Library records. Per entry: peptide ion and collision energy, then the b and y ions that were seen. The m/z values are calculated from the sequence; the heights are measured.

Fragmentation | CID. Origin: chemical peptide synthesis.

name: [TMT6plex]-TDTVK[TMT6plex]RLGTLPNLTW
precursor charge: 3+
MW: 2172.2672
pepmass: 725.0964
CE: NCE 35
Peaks
m=205.097 h=2 = y1
m=306.145 h=9 = y2
m=331.218 h=2 = b1
m=446.245 h=25 = b2
m=502.313 h=2 = b5++
m=533.272 h=2 = y4
m=547.292 h=7 = b3
m=580.364 h=9 = b6++
m=585.835 h=80 = y10++
m=630.325 h=13 = y5
m=636.906 h=22 = b7++
m=646.361 h=5 = b4
m=665.416 h=4 = b8++
m=743.409 h=2 = y6
m=764.464 h=11 = y11++
m=772.482 h=40 = b10++
m=821.009 h=2 = b11++
m=864.522 h=56 = y13++
m=878.030 h=100 = b12++
m=922.036 h=5 = y14++
m=934.572 h=82 = b13++
m=985.096 h=29 = b14++
m=1003.619 h=2 = b5

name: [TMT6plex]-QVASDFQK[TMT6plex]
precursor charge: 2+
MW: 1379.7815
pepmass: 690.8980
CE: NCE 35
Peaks
m=358.229 h=44 = b1
m=376.276 h=24 = y1
m=457.297 h=30 = b2
m=504.334 h=17 = y2
m=528.334 h=25 = b3
m=615.366 h=11 = b4
m=651.403 h=100 = y3
m=730.393 h=83 = b5
m=766.430 h=10 = y4
m=853.462 h=25 = y5
m=877.462 h=7 = b6
m=924.499 h=37 = y6
m=1005.520 h=10 = b7
m=1023.567 h=38 = y7

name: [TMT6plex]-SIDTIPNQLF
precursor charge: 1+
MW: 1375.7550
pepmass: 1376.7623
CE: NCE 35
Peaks
m=430.286 h=3 = b2
m=545.313 h=46 = b3
m=618.325 h=10 = y5
m=646.361 h=46 = b4
m=731.409 h=23 = y6
m=759.445 h=100 = b5
m=856.498 h=2 = b6
m=970.541 h=5 = b7
m=1098.599 h=22 = b8
m=1211.683 h=33 = b9

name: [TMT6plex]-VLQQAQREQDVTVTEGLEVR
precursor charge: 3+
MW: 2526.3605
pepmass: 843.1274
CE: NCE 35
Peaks
m=274.187 h=9 = y2
m=329.239 h=5 = b1
m=442.323 h=4 = b2
m=516.314 h=1 = y4
m=527.322 h=6 = b7++
m=570.381 h=5 = b3
m=573.336 h=14 = y5
m=591.843 h=4 = b8++
m=655.873 h=3 = b9++
m=698.440 h=6 = b4
m=702.378 h=3 = y6
m=713.386 h=100 = b10++
m=762.920 h=13 = b11++
m=769.477 h=5 = b5
m=803.426 h=10 = y7
m=813.444 h=12 = b12++
m=815.923 h=14 = y14++
m=862.978 h=11 = b13++
m=879.953 h=1 = y15++
m=897.536 h=5 = b6
m=902.494 h=5 = y8
m=913.502 h=6 = b14++
m=915.471 h=3 = y16++
m=978.023 h=17 = b15++
m=979.500 h=7 = y17++
m=1003.542 h=11 = y9
m=1006.534 h=17 = b16++
m=1043.530 h=4 = y18++
m=1063.076 h=12 = b17++
m=1100.072 h=21 = y19++
m=1102.610 h=40 = y10
m=1127.597 h=39 = b18++
m=1177.132 h=4 = b19++
m=1182.679 h=2 = b8
m=1217.637 h=4 = y11
m=1310.738 h=1 = b9
m=1345.696 h=2 = y12
m=1425.765 h=2 = b10
m=1474.738 h=1 = y13
m=1524.833 h=1 = b11

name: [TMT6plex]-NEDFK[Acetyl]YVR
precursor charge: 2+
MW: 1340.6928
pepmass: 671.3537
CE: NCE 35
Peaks
m=274.187 h=2 = y2
m=344.213 h=7 = b1
m=437.251 h=3 = y3
m=453.232 h=5 = b5++
m=473.256 h=15 = b2
m=534.764 h=2 = b6++
m=588.283 h=88 = b3
m=607.356 h=7 = y4
m=735.351 h=8 = b4
m=754.425 h=100 = y5
m=869.452 h=17 = y6
m=905.457 h=29 = b5
m=998.494 h=7 = y7
m=1068.520 h=22 = b6
m=1167.588 h=17 = b7

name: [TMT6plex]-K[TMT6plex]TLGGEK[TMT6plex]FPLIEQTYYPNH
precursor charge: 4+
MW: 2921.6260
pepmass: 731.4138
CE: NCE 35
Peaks
m=270.120 h=2 = y2
m=344.742 h=2 = b2++
m=367.172 h=17 = y3
m=401.284 h=4 = b3++
m=429.794 h=1 = b4++
m=458.305 h=2 = b5++
m=467.973 h=4 = b7+++
m=516.995 h=15 = b8+++
m=522.826 h=4 = b6++
m=530.236 h=8 = y4
m=549.346 h=4 = b9+++
m=587.041 h=19 = b10+++
m=587.428 h=29 = b1
m=624.736 h=47 = b11+++
m=667.750 h=26 = b12+++
m=688.476 h=3 = b2
m=693.299 h=3 = y5
m=701.455 h=12 = b7++
m=710.436 h=61 = b13+++
m=744.119 h=85 = b14+++
m=745.726 h=1 = y17+++
m=761.372 h=3 = y12++
m=774.990 h=15 = b8++
m=794.347 h=4 = y6
m=798.473 h=75 = b15+++
m=801.560 h=2 = b3
m=823.516 h=2 = b9++
m=852.828 h=100 = b16+++
m=858.581 h=2 = b4
m=880.058 h=18 = b10++
m=885.178 h=2 = b17+++
m=922.405 h=20 = y7
m=923.193 h=24 = b18+++
m=936.600 h=26 = b11++
m=940.001 h=1 = y13++
m=1001.121 h=20 = b12++
m=1033.033 h=1 = y15++
m=1044.645 h=1 = b6
m=1051.448 h=4 = y8
m=1061.544 h=3 = y16++
m=1065.151 h=6 = b13++
m=1115.674 h=13 = b14++
m=1164.532 h=2 = y9
m=1168.610 h=1 = y18++
m=1197.206 h=8 = b15++
m=1278.738 h=13 = b16++
m=1374.669 h=1 = y11

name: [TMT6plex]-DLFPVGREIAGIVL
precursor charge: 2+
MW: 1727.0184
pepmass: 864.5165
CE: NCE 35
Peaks
m=344.254 h=1 = y3
m=345.197 h=17 = b1
m=458.281 h=14 = b2
m=507.800 h=3 = b7++
m=572.322 h=4 = b8++
m=605.350 h=27 = b3
m=628.864 h=4 = b9++
m=664.382 h=11 = b10++
m=692.893 h=49 = b11++
m=702.402 h=2 = b4
m=749.435 h=100 = b12++
m=798.969 h=85 = b13++
m=801.471 h=6 = b5
m=927.562 h=6 = y9
m=1026.631 h=2 = y10
m=1123.683 h=43 = y11
m=1143.636 h=1 = b8
m=1256.720 h=2 = b9
m=1270.752 h=12 = y12
m=1327.757 h=2 = b10
m=1383.836 h=12 = y13
m=1384.779 h=11 = b11
m=1497.863 h=5 = b12

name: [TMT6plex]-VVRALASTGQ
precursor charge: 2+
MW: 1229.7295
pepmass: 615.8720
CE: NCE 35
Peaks
m=204.098 h=15 = y2
m=305.146 h=11 = y3
m=329.239 h=28 = b1
m=384.768 h=20 = b5++
m=392.178 h=8 = y4
m=420.287 h=28 = b6++
m=428.307 h=16 = b2
m=463.215 h=5 = y5
m=463.803 h=31 = b7++
m=514.327 h=49 = b8++
m=542.837 h=100 = b9++
m=576.299 h=12 = y6
m=584.408 h=23 = b3
m=647.336 h=2 = y7
m=655.445 h=8 = b4
m=768.529 h=27 = b5
m=803.437 h=19 = y8
m=839.566 h=44 = b6
m=902.505 h=59 = y9
m=926.598 h=23 = b7
m=1027.646 h=16 = b8
m=1084.668 h=39 = b9

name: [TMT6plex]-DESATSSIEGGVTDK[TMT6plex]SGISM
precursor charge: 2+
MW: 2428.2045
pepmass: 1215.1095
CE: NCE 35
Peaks
m=345.197 h=5 = b1
m=474.240 h=9 = b2
m=561.272 h=14 = b3
m=632.309 h=16 = b4
m=705.361 h=5 = y12++
m=733.357 h=16 = b5
m=820.389 h=14 = b6
m=851.486 h=100 = y6
m=907.421 h=21 = b7
m=966.513 h=16 = y7
m=968.499 h=28 = b15++
m=1012.015 h=14 = b16++
m=1020.505 h=21 = b8
m=1040.526 h=51 = b17++
m=1043.015 h=2 = y19++
m=1067.560 h=33 = y8
m=1097.068 h=74 = b18++
m=1140.584 h=40 = b19++
m=1149.547 h=81 = b9
m=1166.629 h=7 = y9
m=1223.650 h=5 = y10
m=1263.590 h=14 = b11
m=1280.672 h=65 = y11
m=1362.659 h=19 = b12
m=1409.714 h=30 = y12
m=1463.706 h=7 = b13
m=1522.798 h=14 = y13
m=1578.733 h=65 = b14
m=1609.830 h=16 = y14
m=1696.862 h=16 = y15
m=1797.910 h=9 = y16
m=1868.947 h=5 = y17
m=1955.979 h=7 = y18